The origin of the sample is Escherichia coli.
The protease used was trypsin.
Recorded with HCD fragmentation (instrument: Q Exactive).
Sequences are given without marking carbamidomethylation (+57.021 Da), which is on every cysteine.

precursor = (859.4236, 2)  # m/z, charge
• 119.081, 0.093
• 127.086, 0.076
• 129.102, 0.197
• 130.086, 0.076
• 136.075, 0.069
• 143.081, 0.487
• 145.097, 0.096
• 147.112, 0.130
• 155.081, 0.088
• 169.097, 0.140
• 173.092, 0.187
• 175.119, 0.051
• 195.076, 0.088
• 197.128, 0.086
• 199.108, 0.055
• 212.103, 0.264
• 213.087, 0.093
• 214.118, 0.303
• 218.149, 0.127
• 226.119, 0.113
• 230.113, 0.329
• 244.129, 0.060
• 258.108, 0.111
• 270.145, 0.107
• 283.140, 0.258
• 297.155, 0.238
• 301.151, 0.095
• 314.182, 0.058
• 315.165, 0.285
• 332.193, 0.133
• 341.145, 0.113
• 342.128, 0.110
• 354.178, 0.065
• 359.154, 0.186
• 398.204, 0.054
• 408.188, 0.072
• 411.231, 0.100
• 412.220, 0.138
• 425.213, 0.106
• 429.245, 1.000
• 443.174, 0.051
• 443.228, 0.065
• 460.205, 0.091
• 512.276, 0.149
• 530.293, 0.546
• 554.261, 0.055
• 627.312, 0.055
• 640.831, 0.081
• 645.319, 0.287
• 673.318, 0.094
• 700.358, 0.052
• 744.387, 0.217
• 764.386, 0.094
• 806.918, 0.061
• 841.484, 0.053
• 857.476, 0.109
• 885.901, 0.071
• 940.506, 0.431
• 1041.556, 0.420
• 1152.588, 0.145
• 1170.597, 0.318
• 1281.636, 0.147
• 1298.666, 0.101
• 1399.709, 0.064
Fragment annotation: none made
Best match: unassigned
Measured neutral mass: 1716.833 Da